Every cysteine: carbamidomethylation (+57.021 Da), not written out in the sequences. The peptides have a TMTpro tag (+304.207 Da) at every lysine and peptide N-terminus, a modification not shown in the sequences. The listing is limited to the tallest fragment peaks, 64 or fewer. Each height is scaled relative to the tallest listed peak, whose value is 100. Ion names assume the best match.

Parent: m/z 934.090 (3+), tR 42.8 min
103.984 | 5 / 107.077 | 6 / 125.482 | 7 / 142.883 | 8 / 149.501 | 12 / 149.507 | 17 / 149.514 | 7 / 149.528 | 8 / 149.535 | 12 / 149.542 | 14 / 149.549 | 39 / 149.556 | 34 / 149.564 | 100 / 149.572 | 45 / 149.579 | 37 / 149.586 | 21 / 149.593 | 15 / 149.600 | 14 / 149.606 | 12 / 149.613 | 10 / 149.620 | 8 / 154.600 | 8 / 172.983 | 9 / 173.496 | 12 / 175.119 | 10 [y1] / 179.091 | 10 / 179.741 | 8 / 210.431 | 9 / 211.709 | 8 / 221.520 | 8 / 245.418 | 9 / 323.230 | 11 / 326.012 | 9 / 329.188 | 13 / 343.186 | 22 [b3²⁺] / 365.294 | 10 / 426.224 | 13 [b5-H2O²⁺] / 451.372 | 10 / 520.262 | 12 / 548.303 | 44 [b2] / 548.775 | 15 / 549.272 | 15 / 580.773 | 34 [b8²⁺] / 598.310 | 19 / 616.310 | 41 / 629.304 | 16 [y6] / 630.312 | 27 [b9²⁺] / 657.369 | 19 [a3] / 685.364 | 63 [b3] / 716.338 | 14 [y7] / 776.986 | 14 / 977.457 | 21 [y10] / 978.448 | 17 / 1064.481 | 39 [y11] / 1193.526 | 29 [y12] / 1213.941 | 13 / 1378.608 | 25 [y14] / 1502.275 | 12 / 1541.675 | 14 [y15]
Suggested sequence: QDHPSSM[Oxidation]GVYGQESGGFSGPGENR
Confidence: very likely
Modifications: oxidation on M7
Chemical formula: C110[13C]7H175N33[15N]2O43S
Theoretical neutral mass: 2799.2479 Da
Matched intensity: 35%
Bond coverage: 11 of 23
Species: Mus musculus
Measured neutral mass: 2799.248 Da

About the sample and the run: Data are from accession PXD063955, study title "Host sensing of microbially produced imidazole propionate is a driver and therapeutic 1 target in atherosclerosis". organism=Mus musculus. Enzyme used for proteolysis: trypsin. Spectra were acquired by HCD fragmentation; the instrument was Orbitrap Fusion.